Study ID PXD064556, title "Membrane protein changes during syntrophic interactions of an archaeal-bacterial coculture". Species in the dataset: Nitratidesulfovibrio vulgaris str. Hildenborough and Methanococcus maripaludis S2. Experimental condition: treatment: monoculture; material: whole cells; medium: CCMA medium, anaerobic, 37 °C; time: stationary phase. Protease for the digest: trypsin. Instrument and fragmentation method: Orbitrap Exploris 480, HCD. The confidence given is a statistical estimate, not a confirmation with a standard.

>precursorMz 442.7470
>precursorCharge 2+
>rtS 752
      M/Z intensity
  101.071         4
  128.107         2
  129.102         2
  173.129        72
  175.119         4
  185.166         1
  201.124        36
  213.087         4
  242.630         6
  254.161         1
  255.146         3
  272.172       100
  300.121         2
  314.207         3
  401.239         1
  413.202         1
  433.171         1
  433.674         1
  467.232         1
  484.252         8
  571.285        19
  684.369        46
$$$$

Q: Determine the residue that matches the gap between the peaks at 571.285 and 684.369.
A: The spacing of 113.084 matches leucine or isoleucine (L/I), whose residue mass is 113.084.

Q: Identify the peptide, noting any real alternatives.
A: TVISPDPR [high, 99%]

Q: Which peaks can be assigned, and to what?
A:
| m/z | ion |
|---|---|
| 175.119 | y1+ +R |
| 272.172 | y2+ +P |
| 484.252 | y4+ +PD |
| 242.630 | y4++ |
| 571.285 | y5+ +S |
| 684.369 | y6+ +I |
| 201.124 | b2+ +TV |
| 314.207 | b3+ +I |
| 401.239 | b4+ +S |
| 254.161 | y2-H2O+ |
| 255.146 | y2-NH3+ |
| 173.129 | a2+ |
| 213.087 | PD internal |
| 300.121 | SPD internal |
| 413.202 | ISPD internal |

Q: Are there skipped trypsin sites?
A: None.

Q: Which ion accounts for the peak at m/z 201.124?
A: The ion at m/z 201.124 is b2+, corresponding to the first 2 residues (TV), charge 1+.

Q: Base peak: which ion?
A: The ion observed at m/z 272.172 is y2+. It represents the last 2 residues (PR), charge 1+.

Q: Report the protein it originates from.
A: DNA-directed RNA polymerase subunit Rpo1N (rpoA1, Q6LXI8, Methanococcus maripaludis), residues 327 to 334.